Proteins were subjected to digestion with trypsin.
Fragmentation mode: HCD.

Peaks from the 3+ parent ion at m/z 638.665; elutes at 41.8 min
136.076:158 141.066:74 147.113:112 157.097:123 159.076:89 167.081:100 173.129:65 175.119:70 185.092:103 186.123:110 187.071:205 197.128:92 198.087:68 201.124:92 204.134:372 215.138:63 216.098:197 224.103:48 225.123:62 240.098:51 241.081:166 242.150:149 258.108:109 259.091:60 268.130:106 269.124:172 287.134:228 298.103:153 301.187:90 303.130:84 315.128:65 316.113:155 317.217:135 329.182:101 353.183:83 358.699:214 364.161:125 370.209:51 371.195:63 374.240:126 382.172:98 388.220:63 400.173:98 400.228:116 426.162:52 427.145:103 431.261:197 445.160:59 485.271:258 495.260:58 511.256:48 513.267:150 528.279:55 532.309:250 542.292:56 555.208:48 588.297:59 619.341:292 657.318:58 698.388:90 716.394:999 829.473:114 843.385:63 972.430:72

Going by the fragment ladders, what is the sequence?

The precursor is at m/z 638.665, its charge is 3+, and its neutral mass is 1912.973 Da.

The y series is read from the C-terminus and starts from water plus a proton (19.018):
y1 147.113: +128.095 = K
y2 204.134: +57.021 = G
y3 317.217: +113.083 = L/I
y4 374.240: +57.023 = G
y5 431.261: +57.021 = G
y6 532.309: +101.048 = T
y7 619.341: +87.032 = S
y8 716.394: +97.053 = P
y9 829.473: +113.079 = L/I
How far from the last y ion to MH+? 1084.51 = an unread stretch

b ions in order from the N-terminus, measured from a proton (1.007):
b2 159.076: +158.069 = a gap (could be A + S, or G + T, in either order)
b3 287.134: +128.058 = Q
b5 528.279: +241.145 = a gap (could be L/I + Q, in either order)
b6 657.318: +129.039 = E
b ion 843.385: +186.067 = a gap (could be W, or A + D, or E + G, in either order)
b ion 972.430: +129.045 = E

Joining the ladders at b 972.430 and y 829.473: 113.08 = L/I

From these steps alone: (158.069 Da)Q(241.145 Da)E(186.067 Da)ELLPSTGGLGK. Mass does not tell L from I, so L stands for either.

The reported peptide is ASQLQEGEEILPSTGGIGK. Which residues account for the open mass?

AS weighs 158.069, for the gap of 158.069.
LQ weighs 241.143, for the gap of 241.145.
GE weighs 186.064, for the gap of 186.067.
Calculated mass 1912.974 Da; observed 1912.973 Da.

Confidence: 0.99
Peaks accounted for: 147.113 (y1), 204.134 (y2), 317.217 (y3), 374.240 (y4), 431.261 (y5), 532.309 (y6), 619.341 (y7), 716.394 (y8), 358.699 (y8^2), 829.473 (y9), 159.076 (b2), 287.134 (b3), 528.279 (b5), 657.318 (b6), 843.385 (b8), 972.430 (b9), 186.123 (y2-H2O), 698.388 (y8-H2O), 141.066 (b2-H2O), 269.124 (b3-H2O), 511.256 (b5-NH3), 157.097 (internal PS-CO), 167.081 (internal PS-H2O), 185.092 (internal PS), 187.071 (internal EG), 198.087 (internal SQ-H2O), 216.098 (internal SQ), 240.098 (internal QE-H2O), 241.081 (internal EE-H2O), 242.150 (internal QL), 258.108 (internal QE), 259.091 (internal EE), 298.103 (internal EGE-H2O), 303.130 (internal STGG), 315.128 (internal QEG), 316.113 (internal EGE), 329.182 (internal SQL), 353.183 (internal LQE-H2O), 370.209 (internal QLQ), 371.195 (internal LQE), 513.267 (internal PSTGGI)